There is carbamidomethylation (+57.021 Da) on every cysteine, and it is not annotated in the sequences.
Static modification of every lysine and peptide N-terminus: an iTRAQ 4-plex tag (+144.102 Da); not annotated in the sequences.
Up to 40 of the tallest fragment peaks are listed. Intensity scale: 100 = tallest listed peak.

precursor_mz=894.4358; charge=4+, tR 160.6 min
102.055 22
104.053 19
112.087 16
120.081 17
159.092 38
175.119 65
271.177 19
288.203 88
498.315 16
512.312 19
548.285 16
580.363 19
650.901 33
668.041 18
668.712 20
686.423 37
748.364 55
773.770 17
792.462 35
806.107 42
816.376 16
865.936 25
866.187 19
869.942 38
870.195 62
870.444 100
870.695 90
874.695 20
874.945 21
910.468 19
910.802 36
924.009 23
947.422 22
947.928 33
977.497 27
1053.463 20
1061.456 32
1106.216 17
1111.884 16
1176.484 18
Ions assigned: 175.12 y1, 288.20 y2, 548.29 y4, 748.36 y6, 650.90 b8²⁺, 686.42 b9²⁺, 792.46 b11²⁺, 668.04 b14³⁺, 806.11 b17³⁺, 271.18 y2-NH3, 1061.46 y9-H3PO4, 1176.48 y10-H3PO4, 816.38 y13-H3PO4²⁺, 947.42 y15-H3PO4²⁺, 1053.46 y17-H3PO4²⁺, 512.31 b6-NH3²⁺, 869.94 p-H3PO4⁴⁺, 102.06 imm E, 104.05 imm M, 112.09 imm R-NH3, 120.08 imm F, 159.09 imm W, 870.20 p-H3PO4⁴⁺+i, 870.44 p-H3PO4⁴⁺+2i, 870.70 p-H3PO4⁴⁺+3i, 947.93 y15-H3PO4²⁺+i
Candidate: QEKRPLFLAPDFDRWLDES(ph)DAEMELR - 90%
Elemental formula: C150[13C]6H241N40[15N]2O50PS
Monoisotopic mass: 3573.7207 Da
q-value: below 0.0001
Source protein: Very-long-chain (3R)-3-hydroxyacyl-CoA dehydratase 3 (Hacd3, Q8K2C9)
Position in protein: 96-121
Precursor neutral mass: 3573.714 Da
Order not shown by the fragments: Q1-L8, P10-D11, F12-R14, W15-D17, E18-D20, A21-E22, M23-E24

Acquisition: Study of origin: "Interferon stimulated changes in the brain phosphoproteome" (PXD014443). This one is from Mus musculus. Sample conditions: material: primary astrocytes; extract: singly phosphorylated peptides; fraction: 2. Digestion enzyme: trypsin. The instrument used was Q Exactive.